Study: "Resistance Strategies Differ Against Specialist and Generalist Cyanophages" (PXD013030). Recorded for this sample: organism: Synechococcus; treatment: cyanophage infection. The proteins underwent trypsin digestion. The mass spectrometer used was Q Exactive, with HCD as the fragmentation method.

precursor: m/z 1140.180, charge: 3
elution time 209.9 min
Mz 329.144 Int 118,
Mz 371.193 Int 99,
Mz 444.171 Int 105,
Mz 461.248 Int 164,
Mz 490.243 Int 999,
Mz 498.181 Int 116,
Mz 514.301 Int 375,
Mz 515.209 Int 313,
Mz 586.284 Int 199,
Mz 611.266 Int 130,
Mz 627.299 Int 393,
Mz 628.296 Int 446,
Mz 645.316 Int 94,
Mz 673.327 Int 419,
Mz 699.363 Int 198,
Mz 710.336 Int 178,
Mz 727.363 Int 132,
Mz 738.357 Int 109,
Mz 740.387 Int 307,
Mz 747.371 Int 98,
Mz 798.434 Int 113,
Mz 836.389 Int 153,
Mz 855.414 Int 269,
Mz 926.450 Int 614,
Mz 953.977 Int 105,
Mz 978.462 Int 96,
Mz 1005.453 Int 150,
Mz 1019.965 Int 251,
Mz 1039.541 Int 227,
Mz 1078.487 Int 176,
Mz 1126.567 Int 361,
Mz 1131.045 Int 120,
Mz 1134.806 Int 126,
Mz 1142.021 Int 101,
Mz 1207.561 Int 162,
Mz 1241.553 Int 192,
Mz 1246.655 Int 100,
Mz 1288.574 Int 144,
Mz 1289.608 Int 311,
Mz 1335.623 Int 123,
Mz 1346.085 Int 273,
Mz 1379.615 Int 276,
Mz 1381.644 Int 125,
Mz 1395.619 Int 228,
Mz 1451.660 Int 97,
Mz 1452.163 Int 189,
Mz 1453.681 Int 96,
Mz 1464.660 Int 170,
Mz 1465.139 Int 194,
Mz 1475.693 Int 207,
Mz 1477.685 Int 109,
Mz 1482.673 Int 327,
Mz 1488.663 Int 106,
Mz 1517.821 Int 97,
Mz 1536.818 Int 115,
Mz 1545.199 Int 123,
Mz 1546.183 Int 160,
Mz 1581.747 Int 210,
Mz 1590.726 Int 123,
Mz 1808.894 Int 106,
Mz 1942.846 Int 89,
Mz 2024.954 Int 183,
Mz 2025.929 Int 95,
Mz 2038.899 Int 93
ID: DNVDALVDYMKDPTSYDGEYSIADLHPSMR via the M+1 peak (very high)
Molecular formula: C147H221N37O53S2; Backbone bonds with an ion: 18 of 29; Order taken from the database: D1-V3, M10-D12, P13-Y16, G18-E19, P27-R30
Peaks accounted for:
Mz 329.144 Int 118 "b_3",
Mz 371.193 Int 99 "n/a",
Mz 444.171 Int 105 "b_4",
Mz 461.248 Int 164 "n/a",
Mz 490.243 Int 999 "y_4",
Mz 498.181 Int 116 "b_5-17",
Mz 514.301 Int 375 "n/a",
Mz 515.209 Int 313 "b_5",
Mz 586.284 Int 199 "n/a",
Mz 611.266 Int 130 "b_6-17",
Mz 627.299 Int 393 "y_5",
Mz 628.296 Int 446 "b_6",
Mz 645.316 Int 94 "y_11^2+",
Mz 673.327 Int 419 "n/a",
Mz 699.363 Int 198 "a_7",
Mz 710.336 Int 178 "b_7-17",
Mz 727.363 Int 132 "b_7",
Mz 738.357 Int 109 "y_13^2+",
Mz 740.387 Int 307 "y_6",
Mz 747.371 Int 98 "n/a",
Mz 798.434 Int 113 "n/a",
Mz 836.389 Int 153 "n/a",
Mz 855.414 Int 269 "y_7",
Mz 926.450 Int 614 "y_8",
Mz 953.977 Int 105 "n/a",
Mz 978.462 Int 96 "n/a",
Mz 1005.453 Int 150 "b_9",
Mz 1019.965 Int 251 "y_18^2+",
Mz 1039.541 Int 227 "y_9",
Mz 1078.487 Int 176 "n/a",
Mz 1126.567 Int 361 "y_10",
Mz 1131.045 Int 120 "n/a",
Mz 1134.806 Int 126 "n/a",
Mz 1142.021 Int 101 "n/a",
Mz 1207.561 Int 162 "n/a",
Mz 1241.553 Int 192 "n/a",
Mz 1246.655 Int 100 "n/a",
Mz 1288.574 Int 144 "y_22^2+",
Mz 1289.608 Int 311 "n/a",
Mz 1335.623 Int 123 "n/a",
Mz 1346.085 Int 273 "y_23^2+",
Mz 1379.615 Int 276 "b_12",
Mz 1381.644 Int 125 "n/a",
Mz 1395.619 Int 228 "y_24^2+",
Mz 1451.660 Int 97 "n/a",
Mz 1452.163 Int 189 "y_25^2+",
Mz 1453.681 Int 96 "n/a",
Mz 1464.660 Int 170 "b_26^2+",
Mz 1465.139 Int 194 "n/a",
Mz 1475.693 Int 207 "y_13",
Mz 1477.685 Int 109 "n/a",
Mz 1482.673 Int 327 "n/a",
Mz 1488.663 Int 106 "n/a",
Mz 1517.821 Int 97 "n/a",
Mz 1536.818 Int 115 "n/a",
Mz 1545.199 Int 123 "y_27^2+",
Mz 1546.183 Int 160 "n/a",
Mz 1581.747 Int 210 "n/a",
Mz 1590.726 Int 123 "y_14",
Mz 1808.894 Int 106 "n/a",
Mz 1942.846 Int 89 "b_17",
Mz 2024.954 Int 183 "n/a",
Mz 2025.929 Int 95 "n/a",
Mz 2038.899 Int 93 "y_18"